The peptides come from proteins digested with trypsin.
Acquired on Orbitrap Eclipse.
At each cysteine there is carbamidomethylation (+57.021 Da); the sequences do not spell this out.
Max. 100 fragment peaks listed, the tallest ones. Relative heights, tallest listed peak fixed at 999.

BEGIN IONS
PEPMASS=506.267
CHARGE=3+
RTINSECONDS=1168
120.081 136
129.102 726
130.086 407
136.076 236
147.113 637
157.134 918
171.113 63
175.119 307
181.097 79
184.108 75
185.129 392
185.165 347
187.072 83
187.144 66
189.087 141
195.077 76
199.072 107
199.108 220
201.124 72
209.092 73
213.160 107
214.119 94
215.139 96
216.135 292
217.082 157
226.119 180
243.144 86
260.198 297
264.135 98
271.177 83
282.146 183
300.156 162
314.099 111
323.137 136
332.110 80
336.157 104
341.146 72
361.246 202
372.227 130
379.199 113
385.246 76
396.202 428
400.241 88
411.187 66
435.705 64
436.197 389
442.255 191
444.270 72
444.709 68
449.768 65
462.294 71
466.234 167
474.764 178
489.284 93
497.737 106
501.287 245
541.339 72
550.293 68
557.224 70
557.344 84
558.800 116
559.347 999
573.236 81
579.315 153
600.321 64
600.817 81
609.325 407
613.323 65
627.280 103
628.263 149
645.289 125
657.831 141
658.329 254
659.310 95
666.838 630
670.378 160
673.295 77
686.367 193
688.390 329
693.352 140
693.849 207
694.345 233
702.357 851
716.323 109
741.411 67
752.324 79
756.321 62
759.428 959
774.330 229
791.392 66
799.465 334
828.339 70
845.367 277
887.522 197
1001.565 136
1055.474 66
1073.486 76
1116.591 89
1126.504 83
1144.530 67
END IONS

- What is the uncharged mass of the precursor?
  Applying (m/z − 1.00728) × 3 yields 1515.779 Da.

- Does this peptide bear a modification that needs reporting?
  No, none to report.

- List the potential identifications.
  1. LADTDNKAEPTTIK | confident

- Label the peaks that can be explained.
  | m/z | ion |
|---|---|
| 147.113 | y(1) |
| 260.198 | y(2) |
| 361.246 | y(3) |
| 462.294 | y(4) |
| 559.347 | y(5) |
| 688.390 | y(6) |
| 759.428 | y(7) |
| 887.522 | y(8) |
| 444.270 | y(8)^2+ |
| 1001.565 | y(9) |
| 501.287 | y(9)^2+ |
| 1116.591 | y(10) |
| 558.800 | y(10)^2+ |
| 609.325 | y(11)^2+ |
| 666.838 | y(12)^2+ |
| 702.357 | y(13)^2+ |
| 185.129 | b(2) |
| 300.156 | b(3) |
| 129.102 | y(1)-18 |
| 130.086 | y(1)-17 |
| 541.339 | y(5)-18 |
| 670.378 | y(6)-18 |
| 741.411 | y(7)-18 |
| 550.293 | y(10)-17^2+ |
| 600.321 | y(11)-18^2+ |
| 657.831 | y(12)-18^2+ |
| 658.329 | y(12)-17^2+ |
| 693.352 | y(13)-18^2+ |
| 693.849 | y(13)-17^2+ |
| 282.146 | b(3)-18 |
| 157.134 | a(2) |
| 171.113 | int PT-28 |
| 181.097 | int PT-18 |
| 187.072 | int AD |
| 187.144 | int TI-28 |
| 189.087 | int DT-28 |
| 199.072 | int DT-18 |
| 199.108 | int PT |
| 215.139 | int TI |
| 217.082 | int DT |
| 243.144 | int NK |
| 314.099 | int DTD-18 |
| 332.110 | int DTD |
| 600.817 | y(11)-18^2+ isotope |
| 694.345 | y(13)-17^2+ isotope |

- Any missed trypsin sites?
  After K7; 1 in total.